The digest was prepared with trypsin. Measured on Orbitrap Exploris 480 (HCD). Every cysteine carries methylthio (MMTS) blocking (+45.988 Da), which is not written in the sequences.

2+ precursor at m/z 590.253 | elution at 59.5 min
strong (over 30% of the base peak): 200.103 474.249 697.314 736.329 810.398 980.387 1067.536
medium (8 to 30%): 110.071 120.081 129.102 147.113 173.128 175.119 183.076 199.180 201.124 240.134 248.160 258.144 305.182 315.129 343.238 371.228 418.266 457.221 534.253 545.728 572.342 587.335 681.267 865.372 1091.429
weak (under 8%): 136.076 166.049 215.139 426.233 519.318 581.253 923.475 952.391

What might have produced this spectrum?
AQDECLPAMR
Conf.: very high, 99%

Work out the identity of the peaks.
y4: 474.249
b2: 200.103
y6: 736.329
b2-NH3: 183.076
y7: 865.372
y9-NH3: 1091.429
y1: 175.119
y5: 587.335
b3: 315.129
y9-H2O++: 545.728
y4-NH3: 457.221
Probable second peptide in the scan: ISGLIYEETR/2 at m/z 590.82, with b2 201.124, b3 258.144, b4 371.228, y4 534.253, y5 697.314, y6 810.398, y9 1067.536